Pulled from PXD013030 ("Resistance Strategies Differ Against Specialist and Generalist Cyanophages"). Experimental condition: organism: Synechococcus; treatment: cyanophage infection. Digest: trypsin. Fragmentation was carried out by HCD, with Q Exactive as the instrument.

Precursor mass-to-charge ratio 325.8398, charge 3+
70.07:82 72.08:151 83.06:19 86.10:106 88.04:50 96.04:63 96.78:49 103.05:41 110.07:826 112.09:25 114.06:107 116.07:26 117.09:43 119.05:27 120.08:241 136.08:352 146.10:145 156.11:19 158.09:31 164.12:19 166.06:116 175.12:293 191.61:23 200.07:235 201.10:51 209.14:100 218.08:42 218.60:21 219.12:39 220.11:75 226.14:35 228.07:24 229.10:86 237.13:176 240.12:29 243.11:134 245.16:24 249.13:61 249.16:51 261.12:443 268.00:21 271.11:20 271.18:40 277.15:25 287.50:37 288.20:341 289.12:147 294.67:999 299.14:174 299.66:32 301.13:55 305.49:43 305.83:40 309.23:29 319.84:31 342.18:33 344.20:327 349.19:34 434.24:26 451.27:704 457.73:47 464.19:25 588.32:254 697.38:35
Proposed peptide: [+26.0157]-DFVHYLR
Posterior probability: 80%
Lower-ranked matches: none of these, probability 20%
Measured neutral mass: 974.498 Da
Assigned peaks: [(294.67, "y(4)++"), (110.07, "immonium H"), (451.27, "y(3)"), (261.12, "a(2)"), (136.08, "immonium Y"), (288.20, "y(2)"), (344.20, "y(5)++"), (175.12, "y(1)"), (588.32, "y(4)"), (120.08, "immonium F"), (237.13, "internal VH"), (72.08, "immonium V"), (289.12, "b(2)"), (114.06, "a(1)"), (86.10, "immonium L/I"), (209.14, "internal VH-CO"), (301.13, "internal HY"), (249.16, "internal YL-CO"), (88.04, "immonium D"), (271.18, "y(2)-NH3"), (226.14, "y(3)++"), (319.84, "prec-H2O+++"), (158.09, "y(1)-NH3"), (434.24, "y(3)-NH3"), (112.09, "immonium R-NH3"), (277.15, "internal YL"), (271.11, "b(2)-H2O")]